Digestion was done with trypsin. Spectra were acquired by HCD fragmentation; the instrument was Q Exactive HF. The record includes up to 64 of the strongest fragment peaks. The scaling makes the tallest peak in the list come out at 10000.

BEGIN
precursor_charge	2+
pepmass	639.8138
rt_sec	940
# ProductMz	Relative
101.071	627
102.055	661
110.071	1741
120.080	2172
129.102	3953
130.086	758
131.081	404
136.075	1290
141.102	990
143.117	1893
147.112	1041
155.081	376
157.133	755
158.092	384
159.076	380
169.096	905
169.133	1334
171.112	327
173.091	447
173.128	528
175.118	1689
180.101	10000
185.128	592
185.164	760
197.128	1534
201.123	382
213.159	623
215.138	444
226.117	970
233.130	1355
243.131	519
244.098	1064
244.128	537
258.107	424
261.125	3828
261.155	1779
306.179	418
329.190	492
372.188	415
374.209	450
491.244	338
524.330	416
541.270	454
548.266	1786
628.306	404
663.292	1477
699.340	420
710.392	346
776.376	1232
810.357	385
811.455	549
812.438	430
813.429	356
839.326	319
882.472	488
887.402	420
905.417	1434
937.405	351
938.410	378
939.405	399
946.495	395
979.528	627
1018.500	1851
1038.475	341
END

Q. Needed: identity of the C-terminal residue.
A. Lysine, symbol K.

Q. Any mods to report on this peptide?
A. Yes, this peptide carries oxidation on M2.

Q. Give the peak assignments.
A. 102.055 imm E, 129.102 y1-H2O, 130.086 y1-NH3, 147.112 y1, 197.128 b2-CH4SO, 233.130 a2, 244.128 y2-NH3, 261.125 b2, 261.155 y2, 372.188 y3-H2O, 374.209 b3, 491.244 y4, 548.266 y5, 663.292 y6, 776.376 y7, 887.402 y8-H2O, 905.417 y8, 1018.500 y9

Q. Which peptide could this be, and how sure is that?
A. IM(ox)IELDGTENK - confident, 99%